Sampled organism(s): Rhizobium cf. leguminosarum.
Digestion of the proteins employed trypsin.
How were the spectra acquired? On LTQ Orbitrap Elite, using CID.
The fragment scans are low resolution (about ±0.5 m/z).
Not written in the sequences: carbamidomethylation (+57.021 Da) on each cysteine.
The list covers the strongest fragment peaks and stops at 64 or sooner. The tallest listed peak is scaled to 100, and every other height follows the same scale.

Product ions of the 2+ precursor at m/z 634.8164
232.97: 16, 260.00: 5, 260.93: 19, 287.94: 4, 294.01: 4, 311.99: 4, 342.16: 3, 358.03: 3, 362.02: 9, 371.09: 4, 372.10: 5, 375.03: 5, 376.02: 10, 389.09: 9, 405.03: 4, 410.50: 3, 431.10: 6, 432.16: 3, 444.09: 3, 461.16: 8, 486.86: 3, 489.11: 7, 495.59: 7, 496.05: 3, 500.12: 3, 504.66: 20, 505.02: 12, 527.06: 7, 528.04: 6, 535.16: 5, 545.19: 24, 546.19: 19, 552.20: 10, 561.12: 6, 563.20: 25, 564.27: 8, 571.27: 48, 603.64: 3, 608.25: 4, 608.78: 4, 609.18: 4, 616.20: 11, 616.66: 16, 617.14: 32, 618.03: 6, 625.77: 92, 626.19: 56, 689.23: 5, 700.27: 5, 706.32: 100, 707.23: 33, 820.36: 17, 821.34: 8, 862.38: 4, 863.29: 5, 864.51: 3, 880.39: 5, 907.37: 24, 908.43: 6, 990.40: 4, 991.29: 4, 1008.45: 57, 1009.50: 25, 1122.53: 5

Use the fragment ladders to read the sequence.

The precursor at m/z 634.8164 with charge 2+ has a neutral mass of 1267.618 Da.

y ladder as read from the C-terminus, with water plus a proton (19.018) as the base:
y ion 389.09: +370.07 = a gap that this step does not resolve
y ion 552.20: +163.11 = Y
y ion 609.18: +56.98 = G
y ion 706.32: +97.14 = P
y ion 820.36: +114.04 = N
y ion 907.37: +87.01 = S
y ion 1008.45: +101.08 = T
Step from the final y ion to the whole peptide (MH+): 260.18 = perhaps E + M, or F + L/I, or L/I + M(+15.99), or P + Y (order unknown)

From the N-terminus, the b series, with one proton (1.007) as its origin:
b ion 362.02: +361.01 = a gap that this step does not resolve
b ion 563.20: +201.18 = perhaps N + S (order unknown)
b ion 880.39: +317.19 = perhaps M + W (order unknown)
b ion 1122.53: +242.14 = perhaps E + L/I, or K/Q + N (order unknown)
Beyond the last b ion, up to the whole peptide (MH+, less water): 128.08 = K/Q

Putting the steps together: [260.18 Da]TSNPGY[242.14 Da](K/Q). This is not a full sequence.

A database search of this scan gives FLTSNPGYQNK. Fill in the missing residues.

FL weighs 260.152, for the gap of 260.18.
QN weighs 242.102, for the gap of 242.14.
Total: 1267.620 Da calculated, 1267.618 Da from the precursor.

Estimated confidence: 99%
Annotation: y3 (389.09), y4 (552.20), y5 (609.18), y6 (706.32), y7 (820.36), y8 (907.37), y9 (1008.45), y9++ (504.66), b3 (362.02), b5 (563.20), b8 (880.39), b10 (1122.53), y3-H2O (371.09), y3-NH3 (372.10), b4-H2O (431.10), b5-H2O (545.19), b7-NH3 (700.27), b8-H2O (862.38), b8-NH3 (863.29), a2 (232.97), y2 or b2 (260.93), precursor-H2O++ (625.77), b5 13C (564.27), y6 13C (707.23), y7 13C (821.34), y8 13C (908.43), y9 13C (1009.50)